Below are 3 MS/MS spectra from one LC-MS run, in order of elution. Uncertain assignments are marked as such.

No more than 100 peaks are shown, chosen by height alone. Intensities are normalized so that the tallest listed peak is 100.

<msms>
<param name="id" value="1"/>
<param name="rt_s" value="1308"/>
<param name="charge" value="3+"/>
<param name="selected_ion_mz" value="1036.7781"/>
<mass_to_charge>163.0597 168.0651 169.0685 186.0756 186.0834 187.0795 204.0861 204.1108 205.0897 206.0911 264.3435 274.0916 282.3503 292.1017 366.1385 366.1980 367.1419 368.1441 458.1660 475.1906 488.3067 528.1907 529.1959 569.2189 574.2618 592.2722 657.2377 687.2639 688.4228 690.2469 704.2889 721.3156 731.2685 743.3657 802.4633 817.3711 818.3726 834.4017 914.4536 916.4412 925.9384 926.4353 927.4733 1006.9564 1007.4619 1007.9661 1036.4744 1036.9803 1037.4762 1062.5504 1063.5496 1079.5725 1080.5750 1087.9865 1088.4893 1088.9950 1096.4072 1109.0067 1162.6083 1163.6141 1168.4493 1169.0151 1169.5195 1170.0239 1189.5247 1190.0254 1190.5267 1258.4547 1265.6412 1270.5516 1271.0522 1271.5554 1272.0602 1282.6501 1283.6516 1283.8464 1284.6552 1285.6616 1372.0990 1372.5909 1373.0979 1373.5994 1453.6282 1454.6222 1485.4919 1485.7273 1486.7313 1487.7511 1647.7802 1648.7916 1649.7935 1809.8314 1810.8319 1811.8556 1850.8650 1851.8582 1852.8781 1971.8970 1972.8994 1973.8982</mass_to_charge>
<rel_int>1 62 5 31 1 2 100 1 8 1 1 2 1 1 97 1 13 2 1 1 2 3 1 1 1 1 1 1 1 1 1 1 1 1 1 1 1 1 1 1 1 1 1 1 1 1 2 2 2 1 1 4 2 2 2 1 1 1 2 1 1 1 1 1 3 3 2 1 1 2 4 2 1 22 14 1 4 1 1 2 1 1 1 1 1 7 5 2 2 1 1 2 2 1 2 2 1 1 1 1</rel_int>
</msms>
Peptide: unknown

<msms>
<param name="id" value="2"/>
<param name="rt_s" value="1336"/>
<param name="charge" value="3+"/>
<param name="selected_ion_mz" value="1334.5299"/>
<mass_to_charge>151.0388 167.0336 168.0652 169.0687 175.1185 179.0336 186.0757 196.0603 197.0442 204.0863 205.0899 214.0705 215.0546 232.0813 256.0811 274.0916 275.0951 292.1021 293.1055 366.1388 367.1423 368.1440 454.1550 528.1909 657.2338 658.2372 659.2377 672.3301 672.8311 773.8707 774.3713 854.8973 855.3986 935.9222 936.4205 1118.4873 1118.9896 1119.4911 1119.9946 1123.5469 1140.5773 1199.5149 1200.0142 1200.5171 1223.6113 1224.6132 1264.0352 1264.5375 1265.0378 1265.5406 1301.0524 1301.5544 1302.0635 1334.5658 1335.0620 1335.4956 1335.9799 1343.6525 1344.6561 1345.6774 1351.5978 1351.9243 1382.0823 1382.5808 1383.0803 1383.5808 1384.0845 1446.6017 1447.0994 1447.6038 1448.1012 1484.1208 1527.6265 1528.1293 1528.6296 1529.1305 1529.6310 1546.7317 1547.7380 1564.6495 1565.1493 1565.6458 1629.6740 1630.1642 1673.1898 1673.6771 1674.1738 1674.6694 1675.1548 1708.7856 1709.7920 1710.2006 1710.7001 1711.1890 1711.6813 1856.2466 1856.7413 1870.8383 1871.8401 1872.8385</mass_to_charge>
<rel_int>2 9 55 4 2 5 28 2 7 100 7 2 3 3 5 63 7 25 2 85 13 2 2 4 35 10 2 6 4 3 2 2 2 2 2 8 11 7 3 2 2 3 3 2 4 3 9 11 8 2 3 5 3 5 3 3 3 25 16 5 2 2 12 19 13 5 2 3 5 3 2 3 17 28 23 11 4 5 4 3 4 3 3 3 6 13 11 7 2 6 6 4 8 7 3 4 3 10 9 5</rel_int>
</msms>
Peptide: NN(+2861.00)HTASILDR
How sure: 90%
Mass error: -0.1 ppm; Stretches of unproven order: N1-D9
Labelled peaks: oxonium HexNAc-2H2O = 168.0652 | oxonium HexNAc-2H2O 13C = 169.0687 | y1 = 175.1185 | oxonium HexNAc-H2O = 186.0757 | oxonium HexNAc = 204.0863 | oxonium HexNAc 13C = 205.0899 | oxonium NeuAc-H2O = 274.0916 | oxonium NeuAc-H2O 13C = 275.0951 | oxonium NeuAc = 292.1021 | oxonium NeuAc 13C = 293.1055 | oxonium HexHexNAc = 366.1388 | oxonium HexHexNAc 13C = 367.1423 | oxonium HexHexNAc 13C2 = 368.1440 | oxonium Hex2HexNAc = 528.1909 | oxonium HexHexNAcNeuAc = 657.2338 | oxonium HexHexNAcNeuAc 13C = 658.2372 | oxonium HexHexNAcNeuAc 13C2 = 659.2377 | Y1(2+) = 672.3301 | Y1(2+) 13C = 672.8311 | Y2(2+) = 773.8707 | Y2(2+) 13C = 774.3713 | Y3(2+) = 854.8973 | Y3(2+) 13C = 855.3986 | Y4(2+) = 935.9222 | Y4(2+) 13C = 936.4205 | Y0 = 1140.5773 | Y1 = 1343.6525 | Y1 13C = 1344.6561 | Y2 = 1546.7317 | Y2 13C = 1547.7380 | Y3 = 1708.7856 | Y3 13C = 1709.7920 | Y4 = 1870.8383 | Y4 13C = 1871.8401 | Y4 13C2 = 1872.8385

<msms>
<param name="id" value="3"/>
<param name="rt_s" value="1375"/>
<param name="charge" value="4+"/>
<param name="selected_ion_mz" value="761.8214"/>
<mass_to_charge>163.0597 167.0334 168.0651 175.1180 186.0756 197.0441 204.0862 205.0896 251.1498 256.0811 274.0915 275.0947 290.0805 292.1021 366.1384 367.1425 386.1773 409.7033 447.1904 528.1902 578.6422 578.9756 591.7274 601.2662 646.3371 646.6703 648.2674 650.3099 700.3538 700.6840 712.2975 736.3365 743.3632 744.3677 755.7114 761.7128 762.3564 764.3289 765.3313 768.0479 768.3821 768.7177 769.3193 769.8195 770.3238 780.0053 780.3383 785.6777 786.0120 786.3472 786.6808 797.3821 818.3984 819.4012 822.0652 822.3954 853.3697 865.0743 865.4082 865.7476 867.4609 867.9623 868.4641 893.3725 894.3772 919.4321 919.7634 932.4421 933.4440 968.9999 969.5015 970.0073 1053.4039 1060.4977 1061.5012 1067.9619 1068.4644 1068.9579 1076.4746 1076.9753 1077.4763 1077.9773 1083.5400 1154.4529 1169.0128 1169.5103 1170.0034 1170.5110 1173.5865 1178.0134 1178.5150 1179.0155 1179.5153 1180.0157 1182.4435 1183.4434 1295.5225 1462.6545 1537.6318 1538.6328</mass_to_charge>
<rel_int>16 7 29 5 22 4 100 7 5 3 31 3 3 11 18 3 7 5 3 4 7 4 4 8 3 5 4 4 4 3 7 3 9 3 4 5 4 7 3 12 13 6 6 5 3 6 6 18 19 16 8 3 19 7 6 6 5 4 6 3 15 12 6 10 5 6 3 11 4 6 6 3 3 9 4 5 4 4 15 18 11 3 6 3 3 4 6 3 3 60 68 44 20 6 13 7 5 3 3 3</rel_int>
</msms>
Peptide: RNDAGSYEC(+57.02)EIQNPASANR, glycosylated (about 892 Da of glycan, composition uncertain)
How sure: 90%
Labelled peaks: oxonium HexNAc-2H2O = 168.0651 | y1 = 175.1180 | oxonium HexNAc-H2O = 186.0756 | oxonium HexNAc = 204.0862 | oxonium HexNAc 13C = 205.0896 | internal EC(+57.02) = 290.0805 | oxonium HexHexNAc = 366.1384 | oxonium HexHexNAc 13C = 367.1425 | b3 = 386.1773 | b8(2+) = 447.1904 | oxonium Hex2HexNAc = 528.1902 | b10(2+) = 591.7274 | b6 = 601.2662 | b11(2+) = 648.2674 | b12(2+) = 712.2975 | a7 = 736.3365 | b7 = 764.3289 | b7 13C = 765.3313 | b13(2+) = 769.3193 | b13(2+) 13C = 769.8195 | b13(2+) 13C2 = 770.3238 | Y1(3+) = 785.6777 | Y1(3+) 13C = 786.0120 | Y1(3+) 13C2 = 786.3472 | Y1(3+) 13C3 = 786.6808 | b15(2+) = 853.3697 | b8 = 893.3725 | b8 13C = 894.3772 | b9 = 1053.4039 | Y0(2+) = 1076.4746 | Y0(2+) 13C = 1076.9753 | Y0(2+) 13C2 = 1077.4763 | Y0(2+) 13C3 = 1077.9773 | a10 = 1154.4529 | Y1(2+) = 1178.0134 | Y1(2+) 13C = 1178.5150 | Y1(2+) 13C2 = 1179.0155 | Y1(2+) 13C3 = 1179.5153 | b10 = 1182.4435 | b10 13C = 1183.4434 | b11 = 1295.5225 | b13 = 1537.6318 | b13 13C = 1538.6328

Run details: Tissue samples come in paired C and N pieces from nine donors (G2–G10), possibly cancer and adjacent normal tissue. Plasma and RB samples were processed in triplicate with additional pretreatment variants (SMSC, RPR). The sample was digested using trypsin. Ions fragmented via HCD.